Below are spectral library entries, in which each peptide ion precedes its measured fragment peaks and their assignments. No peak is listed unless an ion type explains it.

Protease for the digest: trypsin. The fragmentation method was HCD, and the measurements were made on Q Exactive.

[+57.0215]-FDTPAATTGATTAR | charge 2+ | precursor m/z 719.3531
120.081/14 "immonium F"
143.081/7 "internal AA"
169.097/8 "internal PA"
175.119/16 "y1"
177.102/58 "a1"
240.134/11 "internal PAA"
292.129/17 "a2"
320.124/68 "b2"
341.183/6 "internal TPAA"
421.171/30 "b3"
509.269/17 "y11²⁺"
559.792/10 "y12²⁺"
576.312/11 "y6"
589.260/6 "b5"
608.297/8 "y13-H2O²⁺"
677.357/15 "y7"
710.348/15 "p-H2O²⁺"
778.405/28 "y8"
849.442/21 "y9"
920.476/12 "y10"
1017.531/100 "y11"
1118.584/20 "y12"
1233.613/8 "y13"
Est. probability: 85%